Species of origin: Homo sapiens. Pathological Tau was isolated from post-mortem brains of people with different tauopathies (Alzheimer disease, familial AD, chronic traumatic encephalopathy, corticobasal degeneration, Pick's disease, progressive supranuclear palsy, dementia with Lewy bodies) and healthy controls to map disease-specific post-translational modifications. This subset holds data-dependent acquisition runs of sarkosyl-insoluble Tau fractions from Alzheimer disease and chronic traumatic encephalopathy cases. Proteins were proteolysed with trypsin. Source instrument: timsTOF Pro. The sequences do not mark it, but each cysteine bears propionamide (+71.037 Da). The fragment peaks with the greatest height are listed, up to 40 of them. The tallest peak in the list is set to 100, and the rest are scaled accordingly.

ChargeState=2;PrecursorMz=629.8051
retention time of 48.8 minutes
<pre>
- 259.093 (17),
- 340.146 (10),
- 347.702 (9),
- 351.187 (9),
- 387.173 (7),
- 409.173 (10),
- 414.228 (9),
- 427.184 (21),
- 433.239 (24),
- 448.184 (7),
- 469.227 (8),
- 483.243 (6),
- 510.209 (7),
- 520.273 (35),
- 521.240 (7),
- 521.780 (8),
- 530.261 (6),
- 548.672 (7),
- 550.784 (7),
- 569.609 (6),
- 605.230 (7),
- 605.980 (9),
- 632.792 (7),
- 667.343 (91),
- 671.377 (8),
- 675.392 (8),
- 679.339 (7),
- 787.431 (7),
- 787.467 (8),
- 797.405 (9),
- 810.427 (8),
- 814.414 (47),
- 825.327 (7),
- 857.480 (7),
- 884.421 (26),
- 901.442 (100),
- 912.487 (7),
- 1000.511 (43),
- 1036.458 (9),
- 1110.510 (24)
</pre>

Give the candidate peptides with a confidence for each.
EEVSFFSANTK - almost certain, 99%

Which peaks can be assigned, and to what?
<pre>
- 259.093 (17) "b2",
- 340.146 (10) "none",
- 347.702 (9) "none",
- 351.187 (9) "none",
- 387.173 (7) "none",
- 409.173 (10) "none",
- 414.228 (9) "none",
- 427.184 (21) "b4-18",
- 433.239 (24) "y4",
- 448.184 (7) "none",
- 469.227 (8) "none",
- 483.243 (6) "none",
- 510.209 (7) "none",
- 520.273 (35) "y5",
- 521.240 (7) "none",
- 521.780 (8) "none",
- 530.261 (6) "none",
- 548.672 (7) "none",
- 550.784 (7) "none",
- 569.609 (6) "none",
- 605.230 (7) "none",
- 605.980 (9) "none",
- 632.792 (7) "none",
- 667.343 (91) "y6",
- 671.377 (8) "none",
- 675.392 (8) "none",
- 679.339 (7) "none",
- 787.431 (7) "none",
- 787.467 (8) "none",
- 797.405 (9) "none",
- 810.427 (8) "none",
- 814.414 (47) "y7",
- 825.327 (7) "none",
- 857.480 (7) "none",
- 884.421 (26) "y8-17",
- 901.442 (100) "y8",
- 912.487 (7) "none",
- 1000.511 (43) "y9",
- 1036.458 (9) "none",
- 1110.510 (24) "none"
</pre>

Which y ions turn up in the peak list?
y4, y5, y6, y7, y8 and y9.

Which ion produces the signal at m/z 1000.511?
The identity of the m/z 1000.511 peak is y9: the last 9 residues (VSFFSANTK), charge 1+.

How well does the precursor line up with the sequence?
A theoretical m/z of 629.8011 puts the error at +6.3 ppm.